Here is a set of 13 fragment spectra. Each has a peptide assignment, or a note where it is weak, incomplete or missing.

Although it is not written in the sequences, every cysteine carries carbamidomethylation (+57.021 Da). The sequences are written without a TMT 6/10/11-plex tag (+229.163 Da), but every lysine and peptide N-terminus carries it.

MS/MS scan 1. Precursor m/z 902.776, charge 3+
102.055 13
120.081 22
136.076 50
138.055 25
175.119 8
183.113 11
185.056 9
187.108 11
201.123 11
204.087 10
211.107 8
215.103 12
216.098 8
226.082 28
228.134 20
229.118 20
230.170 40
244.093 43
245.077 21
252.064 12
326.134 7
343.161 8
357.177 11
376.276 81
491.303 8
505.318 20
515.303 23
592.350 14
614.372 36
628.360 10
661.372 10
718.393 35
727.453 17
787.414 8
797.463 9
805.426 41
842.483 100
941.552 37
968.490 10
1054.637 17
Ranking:
1) VADVLDVLNEVDEYSGS[Phospho]SEK, 95%
Peak labels:
102.055 13 imm. E
120.081 22 n/a
136.076 50 imm. Y
138.055 25 n/a
175.119 8 n/a
183.113 11 n/a
185.056 9 n/a
187.108 11 internal DV-28
201.123 11 internal LD-28
204.087 10 n/a
211.107 8 n/a
215.103 12 internal DV
216.098 8 internal NE-28
226.082 28 internal NE-18
228.134 20 internal LN
229.118 20 internal LD
230.170 40 whole tag
244.093 43 internal NE
245.077 21 internal DE
252.064 12 n/a
326.134 7 n/a
343.161 8 internal NEV
357.177 11 internal LNE
376.276 81 y1
491.303 8 n/a
505.318 20 y2
515.303 23 b3
592.350 14 y3
614.372 36 b4
628.360 10 n/a
661.372 10 y4-98
718.393 35 y5-98
727.453 17 b5
787.414 8 n/a
797.463 9 n/a
805.426 41 y6-98
842.483 100 b6
941.552 37 b7
968.490 10 y7-98
1054.637 17 b8

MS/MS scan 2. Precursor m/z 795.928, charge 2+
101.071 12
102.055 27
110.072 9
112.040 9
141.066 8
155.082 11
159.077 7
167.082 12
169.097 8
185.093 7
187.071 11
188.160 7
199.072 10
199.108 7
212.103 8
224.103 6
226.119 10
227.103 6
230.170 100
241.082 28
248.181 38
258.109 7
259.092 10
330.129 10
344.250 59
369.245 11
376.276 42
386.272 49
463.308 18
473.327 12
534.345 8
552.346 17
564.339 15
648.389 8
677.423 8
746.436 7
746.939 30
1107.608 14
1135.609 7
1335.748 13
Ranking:
1) RPS[Phospho]YTLGMK, 75%
2) RPSYT[Phospho]LGMK, 25%
The peaks do not settle the modification site.
Peak labels under the best match:
101.071 12 n/a
102.055 27 n/a
110.072 9 n/a
112.040 9 n/a
141.066 8 n/a
155.082 11 n/a
159.077 7 n/a
167.082 12 n/a
169.097 8 n/a
185.093 7 n/a
187.071 11 n/a
188.160 7 n/a
199.072 10 n/a
199.108 7 n/a
212.103 8 n/a
224.103 6 n/a
226.119 10 n/a
227.103 6 n/a
230.170 100 whole tag
241.082 28 n/a
248.181 38 n/a
258.109 7 n/a
259.092 10 n/a
330.129 10 n/a
344.250 59 n/a
369.245 11 n/a
376.276 42 y1
386.272 49 b1
463.308 18 n/a
473.327 12 n/a
534.345 8 n/a
552.346 17 b3-98
564.339 15 y3
648.389 8 n/a
677.423 8 y4
746.436 7 n/a
746.939 30 precursor-98^2+
1107.608 14 y8-98
1135.609 7 n/a
1335.748 13 n/a

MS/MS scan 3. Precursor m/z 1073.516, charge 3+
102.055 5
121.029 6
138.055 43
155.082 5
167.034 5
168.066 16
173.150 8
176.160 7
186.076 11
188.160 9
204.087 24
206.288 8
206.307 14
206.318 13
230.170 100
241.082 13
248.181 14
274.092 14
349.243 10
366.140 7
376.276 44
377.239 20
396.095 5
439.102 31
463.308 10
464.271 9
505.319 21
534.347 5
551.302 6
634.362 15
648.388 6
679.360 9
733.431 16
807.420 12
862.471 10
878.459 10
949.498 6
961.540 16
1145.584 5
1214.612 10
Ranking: no reliable match

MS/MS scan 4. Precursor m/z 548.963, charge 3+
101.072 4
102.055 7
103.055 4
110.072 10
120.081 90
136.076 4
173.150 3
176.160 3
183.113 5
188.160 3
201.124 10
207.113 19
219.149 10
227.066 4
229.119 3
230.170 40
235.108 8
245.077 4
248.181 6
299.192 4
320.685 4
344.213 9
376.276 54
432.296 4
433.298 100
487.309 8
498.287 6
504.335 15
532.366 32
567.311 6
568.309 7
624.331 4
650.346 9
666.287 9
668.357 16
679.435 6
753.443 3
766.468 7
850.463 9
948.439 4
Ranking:
1) GGPGS[Phospho]TLSFVGK, 75%
2) GGPGST[Phospho]LSFVGK, 25%
The peaks do not settle the modification site.
Peak labels under the best match:
101.072 4 n/a
102.055 7 n/a
103.055 4 n/a
110.072 10 n/a
120.081 90 imm. F
136.076 4 n/a
173.150 3 n/a
176.160 3 n/a
183.113 5 internal LS-18
188.160 3 n/a
201.124 10 internal LS
207.113 19 internal SF-28
219.149 10 n/a
227.066 4 n/a
229.119 3 n/a
230.170 40 whole tag
235.108 8 internal SF
245.077 4 n/a
248.181 6 n/a
299.192 4 n/a
320.685 4 n/a
344.213 9 b2
376.276 54 y1
432.296 4 n/a
433.298 100 y2
487.309 8 n/a
498.287 6 b4
504.335 15 n/a
532.366 32 y3
567.311 6 b5-98
568.309 7 n/a
624.331 4 n/a
650.346 9 n/a
666.287 9 n/a
668.357 16 b6-98
679.435 6 y4
753.443 3 n/a
766.468 7 y5
850.463 9 n/a
948.439 4 b8-18

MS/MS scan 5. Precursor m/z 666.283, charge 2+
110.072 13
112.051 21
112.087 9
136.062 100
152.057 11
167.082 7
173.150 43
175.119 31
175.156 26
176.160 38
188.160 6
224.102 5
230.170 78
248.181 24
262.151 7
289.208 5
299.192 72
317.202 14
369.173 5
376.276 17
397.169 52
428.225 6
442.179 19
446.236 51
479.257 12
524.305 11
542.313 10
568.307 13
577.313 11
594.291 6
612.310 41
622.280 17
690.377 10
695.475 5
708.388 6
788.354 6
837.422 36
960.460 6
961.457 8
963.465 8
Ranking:
1) S[Phospho]PQPS[Phospho]PSSR, 95%
Peak labels:
110.072 13 n/a
112.051 21 n/a
112.087 9 imm. R-17
136.062 100 n/a
152.057 11 n/a
167.082 7 n/a
173.150 43 n/a
175.119 31 y1
175.156 26 n/a
176.160 38 n/a
188.160 6 n/a
224.102 5 n/a
230.170 78 whole tag
248.181 24 n/a
262.151 7 y2
289.208 5 n/a
299.192 72 n/a
317.202 14 n/a
369.173 5 a1
376.276 17 n/a
397.169 52 b1
428.225 6 y4-18
442.179 19 n/a
446.236 51 y4
479.257 12 n/a
524.305 11 b3-98
542.313 10 n/a
568.307 13 n/a
577.313 11 n/a
594.291 6 a3
612.310 41 y6-98
622.280 17 b3
690.377 10 n/a
695.475 5 n/a
708.388 6 n/a
788.354 6 b5-98
837.422 36 y8-98
960.460 6 n/a
961.457 8 n/a
963.465 8 n/a

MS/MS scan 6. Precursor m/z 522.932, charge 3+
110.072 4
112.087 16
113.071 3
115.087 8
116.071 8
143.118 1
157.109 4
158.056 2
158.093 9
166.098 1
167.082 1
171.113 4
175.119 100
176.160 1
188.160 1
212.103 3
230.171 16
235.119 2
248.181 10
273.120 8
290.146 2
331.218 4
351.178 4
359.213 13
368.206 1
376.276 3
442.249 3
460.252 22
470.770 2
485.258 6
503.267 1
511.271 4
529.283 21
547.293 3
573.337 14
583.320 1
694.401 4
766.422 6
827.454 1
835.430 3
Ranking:
1) ET[Phospho]SPNRIGLDR, 50%
2) ETS[Phospho]PNRIGLDR, 45%
The peaks do not settle the modification site.
Peak labels under the best match:
110.072 4 n/a
112.087 16 imm. R-17
113.071 3 n/a
115.087 8 n/a
116.071 8 n/a
143.118 1 internal IG-28
157.109 4 y1-18
158.056 2 n/a
158.093 9 y1-17
166.098 1 n/a
167.082 1 n/a
171.113 4 internal IG
175.119 100 y1
176.160 1 n/a
188.160 1 n/a
212.103 3 internal PN
230.171 16 whole tag
235.119 2 n/a
248.181 10 n/a
273.120 8 y2-17
290.146 2 y2
331.218 4 a1
351.178 4 n/a
359.213 13 b1
368.206 1 internal PNR
376.276 3 n/a
442.249 3 b2-98
460.252 22 y4
470.770 2 y8^2+
485.258 6 n/a
503.267 1 n/a
511.271 4 n/a
529.283 21 b3-98
547.293 3 n/a
573.337 14 y5
583.320 1 n/a
694.401 4 n/a
766.422 6 n/a
827.454 1 n/a
835.430 3 n/a

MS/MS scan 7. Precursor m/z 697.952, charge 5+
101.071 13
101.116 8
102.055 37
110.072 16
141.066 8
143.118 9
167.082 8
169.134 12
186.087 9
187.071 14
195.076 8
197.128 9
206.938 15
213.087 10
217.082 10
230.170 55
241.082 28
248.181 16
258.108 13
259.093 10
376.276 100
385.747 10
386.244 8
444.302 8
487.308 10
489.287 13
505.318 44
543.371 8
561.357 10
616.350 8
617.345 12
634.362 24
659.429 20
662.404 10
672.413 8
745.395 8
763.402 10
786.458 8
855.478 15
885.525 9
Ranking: no reliable match

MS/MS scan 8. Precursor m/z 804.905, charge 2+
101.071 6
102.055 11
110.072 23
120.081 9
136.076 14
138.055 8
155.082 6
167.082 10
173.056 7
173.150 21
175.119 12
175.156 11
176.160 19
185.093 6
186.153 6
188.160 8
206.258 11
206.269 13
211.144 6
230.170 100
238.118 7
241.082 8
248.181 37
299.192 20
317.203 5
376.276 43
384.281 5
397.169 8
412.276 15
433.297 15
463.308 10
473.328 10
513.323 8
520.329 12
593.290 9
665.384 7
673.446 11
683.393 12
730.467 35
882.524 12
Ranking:
1) S[Phospho]ITST[Phospho]PLSGK, 50%
2) S[Phospho]ITS[Phospho]TPLSGK, 40%
3) S[Phospho]IT[Phospho]STPLSGK, 10%
The peaks do not settle the modification site.
Peak labels under the best match:
101.071 6 n/a
102.055 11 n/a
110.072 23 n/a
120.081 9 n/a
136.076 14 n/a
138.055 8 n/a
155.082 6 n/a
167.082 10 n/a
173.056 7 n/a
173.150 21 n/a
175.119 12 n/a
175.156 11 n/a
176.160 19 n/a
185.093 6 n/a
186.153 6 n/a
188.160 8 n/a
206.258 11 n/a
206.269 13 n/a
211.144 6 n/a
230.170 100 whole tag
238.118 7 n/a
241.082 8 n/a
248.181 37 n/a
299.192 20 n/a
317.203 5 n/a
376.276 43 y1
384.281 5 n/a
397.169 8 b1
412.276 15 b2-98
433.297 15 y2
463.308 10 n/a
473.328 10 n/a
513.323 8 b3-98
520.329 12 y3
593.290 9 b3-18
665.384 7 n/a
673.446 11 n/a
683.393 12 n/a
730.467 35 y5
882.524 12 n/a

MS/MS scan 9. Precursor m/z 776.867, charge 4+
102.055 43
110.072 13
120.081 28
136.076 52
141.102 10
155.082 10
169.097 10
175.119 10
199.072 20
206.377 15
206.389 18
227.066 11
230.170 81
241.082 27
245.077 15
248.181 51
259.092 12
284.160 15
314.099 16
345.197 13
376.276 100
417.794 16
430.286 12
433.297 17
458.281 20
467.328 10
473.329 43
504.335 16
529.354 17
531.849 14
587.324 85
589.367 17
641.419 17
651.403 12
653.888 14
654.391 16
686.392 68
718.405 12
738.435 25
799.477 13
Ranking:
1) DIEVLS[Phospho]EDT[Phospho]DYEEDEVTKK, 85%
2) DIEVLS[Phospho]EDTDY[Phospho]EEDEVTKK, 10%
3) DIEVLSEDT[Phospho]DY[Phospho]EEDEVTKK, 5%
The peaks do not settle the modification site.
Peak labels under the best match:
102.055 43 imm. E
110.072 13 n/a
120.081 28 n/a
136.076 52 imm. Y
141.102 10 n/a
155.082 10 n/a
169.097 10 n/a
175.119 10 n/a
199.072 20 n/a
206.377 15 n/a
206.389 18 n/a
227.066 11 internal ED-18
230.170 81 whole tag
241.082 27 internal EE-18
245.077 15 internal ED
248.181 51 n/a
259.092 12 internal EE
284.160 15 n/a
314.099 16 n/a
345.197 13 b1
376.276 100 y1
417.794 16 y3^2+
430.286 12 a2
433.297 17 n/a
458.281 20 b2
467.328 10 y4^2+
473.329 43 n/a
504.335 16 n/a
529.354 17 n/a
531.849 14 y5^2+
587.324 85 b3
589.367 17 y6^2+
641.419 17 n/a
651.403 12 n/a
653.888 14 y7^2+
654.391 16 y7^2+ M+1
686.392 68 b4
718.405 12 y8^2+
738.435 25 n/a
799.477 13 b5

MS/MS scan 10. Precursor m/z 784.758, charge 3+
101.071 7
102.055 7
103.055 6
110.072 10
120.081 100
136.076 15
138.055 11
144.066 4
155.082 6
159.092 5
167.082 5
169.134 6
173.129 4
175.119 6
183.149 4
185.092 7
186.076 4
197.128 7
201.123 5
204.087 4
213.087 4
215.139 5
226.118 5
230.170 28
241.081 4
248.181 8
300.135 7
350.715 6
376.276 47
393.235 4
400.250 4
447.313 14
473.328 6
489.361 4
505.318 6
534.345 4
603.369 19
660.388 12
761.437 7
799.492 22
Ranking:
1) YPLPVFSTFVLTGS[Phospho]SAK, 85%
2) YPLPVFSTFVLTGSS[Phospho]AK, 5%
3) YPLPVFSTFVLT[Phospho]GSSAK, 5%
The peaks do not settle the modification site.
Peak labels under the best match:
101.071 7 n/a
102.055 7 n/a
103.055 6 n/a
110.072 10 n/a
120.081 100 imm. F
136.076 15 imm. Y
138.055 11 n/a
144.066 4 n/a
155.082 6 n/a
159.092 5 n/a
167.082 5 n/a
169.134 6 internal PV-28
173.129 4 n/a
175.119 6 n/a
183.149 4 n/a
185.092 7 n/a
186.076 4 n/a
197.128 7 internal PV
201.123 5 n/a
204.087 4 n/a
213.087 4 n/a
215.139 5 internal LT
226.118 5 n/a
230.170 28 whole tag
241.081 4 n/a
248.181 8 n/a
300.135 7 n/a
350.715 6 n/a
376.276 47 y1
393.235 4 b1
400.250 4 n/a
447.313 14 y2
473.328 6 n/a
489.361 4 n/a
505.318 6 n/a
534.345 4 y3
603.369 19 b3
660.388 12 y5-98
761.437 7 y6-98
799.492 22 b5

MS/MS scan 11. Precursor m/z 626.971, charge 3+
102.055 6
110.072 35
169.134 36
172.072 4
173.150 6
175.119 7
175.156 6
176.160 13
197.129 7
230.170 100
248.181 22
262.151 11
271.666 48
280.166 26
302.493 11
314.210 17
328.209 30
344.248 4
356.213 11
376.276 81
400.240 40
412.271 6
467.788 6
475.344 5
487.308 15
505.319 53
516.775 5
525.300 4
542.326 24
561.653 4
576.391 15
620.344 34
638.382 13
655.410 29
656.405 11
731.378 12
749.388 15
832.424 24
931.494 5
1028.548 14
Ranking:
1) RSS[Phospho]LPVT[Phospho]EDEK, 80%
2) RS[Phospho]SLPVT[Phospho]EDEK, 15%
The peaks do not settle the modification site.
Peak labels under the best match:
102.055 6 imm. E
110.072 35 n/a
169.134 36 internal PV-28
172.072 4 n/a
173.150 6 n/a
175.119 7 n/a
175.156 6 n/a
176.160 13 n/a
197.129 7 internal PV
230.170 100 whole tag
248.181 22 n/a
262.151 11 n/a
271.666 48 b3-98^2+
280.166 26 n/a
302.493 11 n/a
314.210 17 n/a
328.209 30 b4-98^2+
344.248 4 n/a
356.213 11 n/a
376.276 81 y1
400.240 40 n/a
412.271 6 n/a
467.788 6 n/a
475.344 5 n/a
487.308 15 y2-18
505.319 53 y2
516.775 5 b7-98^2+
525.300 4 n/a
542.326 24 b3-98
561.653 4 n/a
576.391 15 n/a
620.344 34 y3
638.382 13 n/a
655.410 29 b4-98
656.405 11 b4-98 M+1
731.378 12 y4-18
749.388 15 y4
832.424 24 b5-18
931.494 5 b6-18
1028.548 14 y7-98

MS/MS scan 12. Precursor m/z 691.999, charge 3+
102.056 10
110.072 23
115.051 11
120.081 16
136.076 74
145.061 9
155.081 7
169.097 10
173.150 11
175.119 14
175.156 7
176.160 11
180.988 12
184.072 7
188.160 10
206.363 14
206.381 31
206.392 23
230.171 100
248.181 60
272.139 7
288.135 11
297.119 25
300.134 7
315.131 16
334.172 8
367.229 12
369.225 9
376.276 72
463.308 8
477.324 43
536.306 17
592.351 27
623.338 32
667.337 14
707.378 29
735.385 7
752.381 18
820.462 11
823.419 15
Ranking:
1) HQGDLS[Phospho]SGYLDDTK, 50%
2) HQGDLSS[Phospho]GYLDDTK, 35%
3) HQGDLSSGY[Phospho]LDDTK, 10%
The peaks do not settle the modification site.
Peak labels under the best match:
102.056 10 n/a
110.072 23 imm. H
115.051 11 n/a
120.081 16 n/a
136.076 74 imm. Y
145.061 9 n/a
155.081 7 n/a
169.097 10 n/a
173.150 11 n/a
175.119 14 n/a
175.156 7 n/a
176.160 11 n/a
180.988 12 n/a
184.072 7 n/a
188.160 10 n/a
206.363 14 n/a
206.381 31 n/a
206.392 23 n/a
230.171 100 whole tag
248.181 60 n/a
272.139 7 n/a
288.135 11 n/a
297.119 25 n/a
300.134 7 n/a
315.131 16 n/a
334.172 8 b4^2+
367.229 12 b1
369.225 9 n/a
376.276 72 y1
463.308 8 n/a
477.324 43 y2
536.306 17 n/a
592.351 27 y3
623.338 32 n/a
667.337 14 b4
707.378 29 y4
735.385 7 n/a
752.381 18 n/a
820.462 11 y5
823.419 15 n/a

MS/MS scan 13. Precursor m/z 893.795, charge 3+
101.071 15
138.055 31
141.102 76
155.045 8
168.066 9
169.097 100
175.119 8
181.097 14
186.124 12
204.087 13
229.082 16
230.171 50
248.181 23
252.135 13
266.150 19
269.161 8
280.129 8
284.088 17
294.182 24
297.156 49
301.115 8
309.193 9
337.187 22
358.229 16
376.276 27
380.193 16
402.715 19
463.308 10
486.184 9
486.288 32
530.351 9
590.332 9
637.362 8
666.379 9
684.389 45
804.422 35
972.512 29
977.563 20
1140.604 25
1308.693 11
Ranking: unknown

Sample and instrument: The sample was sourced from Homo sapiens. Cells digested with trypsin, TMT-labelled, phosphopeptide-enriched and fractionated; LC-MS/MS on a Q Exactive. Tandem mass spectra were obtained on Q Exactive.